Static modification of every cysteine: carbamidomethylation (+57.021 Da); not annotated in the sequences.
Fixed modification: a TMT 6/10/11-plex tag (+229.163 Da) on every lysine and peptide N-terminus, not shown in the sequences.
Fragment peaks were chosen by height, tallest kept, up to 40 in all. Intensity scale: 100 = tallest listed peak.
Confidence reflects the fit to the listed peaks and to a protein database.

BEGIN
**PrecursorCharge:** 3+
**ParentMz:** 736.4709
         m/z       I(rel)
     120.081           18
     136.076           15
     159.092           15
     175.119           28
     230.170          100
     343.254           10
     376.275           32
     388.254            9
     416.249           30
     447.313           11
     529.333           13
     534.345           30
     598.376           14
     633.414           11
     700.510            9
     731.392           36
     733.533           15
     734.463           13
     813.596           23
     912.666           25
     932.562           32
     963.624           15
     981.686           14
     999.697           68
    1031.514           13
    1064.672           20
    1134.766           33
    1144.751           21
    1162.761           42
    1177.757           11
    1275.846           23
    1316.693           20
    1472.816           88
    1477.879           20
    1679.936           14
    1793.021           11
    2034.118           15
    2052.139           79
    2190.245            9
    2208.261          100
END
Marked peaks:
| m/z | ion |
|---|---|
| 136.076 | imm(Y) |
| 230.170 | tag ion |
| 376.275 | y1 |
| 447.313 | y2 |
| 534.345 | y3 |
| 633.414 | y4 |
| 700.510 | b2 |
| 734.463 | y5 |
| 813.596 | b3 |
| 912.666 | b4 |
| 932.562 | y7 |
| 981.686 | b5-H2O |
| 999.697 | b5 |
| 1134.766 | a6 |
| 1144.751 | b6-H2O |
| 1162.761 | b6 |
| 1275.846 | b7 |
Peptide candidates:
* KLLVSYLPTTVSAK (95%)
PTMs: only the fixed ones | Monoisotopic mass: 2206.3909 Da | Bond coverage: 11 of 13 | Order taken from the database: K1-L2, P8-T9

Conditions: The sample was obtained from Homo sapiens. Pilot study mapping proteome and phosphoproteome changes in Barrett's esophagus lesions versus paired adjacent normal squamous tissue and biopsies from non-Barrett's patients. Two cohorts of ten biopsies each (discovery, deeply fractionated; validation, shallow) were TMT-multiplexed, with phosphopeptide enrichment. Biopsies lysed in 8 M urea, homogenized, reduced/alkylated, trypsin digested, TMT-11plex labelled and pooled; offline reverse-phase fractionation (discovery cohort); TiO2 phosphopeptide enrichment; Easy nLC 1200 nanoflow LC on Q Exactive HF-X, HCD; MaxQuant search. Sample details: material: esophageal biopsy; multiplexed: Barrett's esophagus, paired adjacent normal and non-Barrett's control biopsies. Enzyme: trypsin. Instrument = Q Exactive HF-X. Fragment m/z values are singly charged equivalents where a charge could be assigned, and as recorded otherwise.